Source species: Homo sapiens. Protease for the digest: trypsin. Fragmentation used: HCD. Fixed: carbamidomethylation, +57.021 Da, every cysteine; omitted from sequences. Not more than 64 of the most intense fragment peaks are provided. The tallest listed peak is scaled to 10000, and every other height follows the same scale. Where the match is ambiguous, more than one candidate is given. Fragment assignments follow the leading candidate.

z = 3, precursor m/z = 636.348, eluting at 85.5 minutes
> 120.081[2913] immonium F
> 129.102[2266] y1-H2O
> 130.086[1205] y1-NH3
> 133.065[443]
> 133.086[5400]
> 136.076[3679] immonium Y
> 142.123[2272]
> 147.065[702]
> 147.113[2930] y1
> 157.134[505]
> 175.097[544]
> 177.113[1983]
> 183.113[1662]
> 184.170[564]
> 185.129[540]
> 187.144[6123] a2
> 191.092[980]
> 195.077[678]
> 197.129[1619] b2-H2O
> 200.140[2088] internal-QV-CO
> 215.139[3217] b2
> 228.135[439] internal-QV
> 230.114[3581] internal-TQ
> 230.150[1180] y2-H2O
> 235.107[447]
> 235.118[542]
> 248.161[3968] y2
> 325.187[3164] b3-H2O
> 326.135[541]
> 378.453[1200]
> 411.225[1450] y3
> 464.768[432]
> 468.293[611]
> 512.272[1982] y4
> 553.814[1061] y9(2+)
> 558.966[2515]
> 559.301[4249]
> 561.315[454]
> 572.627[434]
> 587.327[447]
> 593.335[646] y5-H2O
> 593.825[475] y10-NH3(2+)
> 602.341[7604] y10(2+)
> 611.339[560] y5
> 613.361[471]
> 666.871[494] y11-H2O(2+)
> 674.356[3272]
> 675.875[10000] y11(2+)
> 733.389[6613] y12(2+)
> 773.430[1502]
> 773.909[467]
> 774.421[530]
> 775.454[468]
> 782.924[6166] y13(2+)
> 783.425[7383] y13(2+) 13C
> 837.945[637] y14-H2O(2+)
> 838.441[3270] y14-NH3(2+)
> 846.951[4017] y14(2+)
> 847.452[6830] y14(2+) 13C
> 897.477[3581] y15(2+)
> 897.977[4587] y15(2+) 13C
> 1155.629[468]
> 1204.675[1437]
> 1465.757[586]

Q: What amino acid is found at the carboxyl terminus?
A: Lysine (K)

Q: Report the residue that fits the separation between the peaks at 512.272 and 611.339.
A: The difference is 99.067, which corresponds to valine (V), residue mass 99.068.

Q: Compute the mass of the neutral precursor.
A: Take the m/z, subtract 1.00728, multiply what remains by 3, and you get 1906.022 Da.

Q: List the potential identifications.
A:
#1 ITQVDFPPREIVTYTK (confidence 99%)